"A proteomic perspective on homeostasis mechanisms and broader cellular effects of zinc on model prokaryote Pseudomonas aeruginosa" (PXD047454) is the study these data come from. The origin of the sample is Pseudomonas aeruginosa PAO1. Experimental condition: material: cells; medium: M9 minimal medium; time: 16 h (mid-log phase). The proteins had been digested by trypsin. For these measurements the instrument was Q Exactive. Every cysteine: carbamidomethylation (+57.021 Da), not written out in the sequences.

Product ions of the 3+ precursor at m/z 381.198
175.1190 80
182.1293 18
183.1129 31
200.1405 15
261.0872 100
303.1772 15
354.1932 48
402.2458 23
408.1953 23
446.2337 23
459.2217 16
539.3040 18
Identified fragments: y(1) (175.1190); y(2) (303.1772); y(3) (402.2458); y(4) (539.3040); y(6)(2+) (408.1953); a(2) (200.1405)
Putative peptide: QVVM(ox)EHVQR (0.99)
Chemical formula: C47H80N16O15S
Monoisotopic mass: 1140.5710 Da
Intensity explained: 43%
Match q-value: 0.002
Organism: Pseudomonas aeruginosa